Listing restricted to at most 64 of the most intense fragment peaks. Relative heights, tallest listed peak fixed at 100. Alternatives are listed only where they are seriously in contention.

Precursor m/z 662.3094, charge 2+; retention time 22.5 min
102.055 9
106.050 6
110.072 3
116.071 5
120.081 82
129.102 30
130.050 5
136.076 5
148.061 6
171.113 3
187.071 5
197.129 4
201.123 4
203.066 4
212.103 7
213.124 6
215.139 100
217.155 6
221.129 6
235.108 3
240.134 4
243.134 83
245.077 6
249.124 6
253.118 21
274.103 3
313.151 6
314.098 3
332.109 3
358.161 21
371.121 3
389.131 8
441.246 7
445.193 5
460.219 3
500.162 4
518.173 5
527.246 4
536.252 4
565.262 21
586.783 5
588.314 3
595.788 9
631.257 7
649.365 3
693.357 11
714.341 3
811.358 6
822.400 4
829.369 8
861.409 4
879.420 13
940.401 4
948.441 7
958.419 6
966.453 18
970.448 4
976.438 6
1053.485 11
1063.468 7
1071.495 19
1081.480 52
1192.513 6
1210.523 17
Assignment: IEDSGEKPNTFS, almost certain
Elemental formula: C56H86N14O23 | Cleavages seen: 10 of 11 | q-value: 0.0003 | Source protein: Secretogranin-1 (Chgb, P16014) | Protein positions: 187-198 | Precursor neutral mass: 1322.604 Da | Order not fixed by the main ion series: P8-N9
Peak annotations:
106.050	y1+
253.118	y2+
565.262	y5+
693.357	y6+
822.400	y7+
879.420	y8+
966.453	y9+
1081.480	y10+
1210.523	y11+
243.134	b2+
358.161	b3+
445.193	b4+
631.257	b6+
970.448	b9+
1071.495	b10+
536.252	b10++
235.108	y2-H2O+
861.409	y8-H2O+
948.441	y9-H2O+
1063.468	y10-H2O+
1192.513	y11-H2O+
1053.485	b10-H2O+
527.246	b10-H2O++
215.139	a2+
187.071	int GE
203.066	int DS
212.103	int PN
221.129	int TF-CO
245.077	int ED
249.124	int TF
274.103	int SGE
313.151	int PNT
314.098	int EDS-H2O
332.109	int EDS
389.131	int EDSG
441.246	int KPNT
460.219	int PNTF
102.055	imm. E
120.081	imm. F

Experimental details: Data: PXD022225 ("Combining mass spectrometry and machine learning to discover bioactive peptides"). organism=Mus musculus. Recorded for this sample: material: brain; strain: C57BL/KS; genotype: Lepr db/+; health: lean control; time: age 15 weeks. The spectra come from peptides that were not subjected to protease digestion. The experiment used HCD for fragmentation.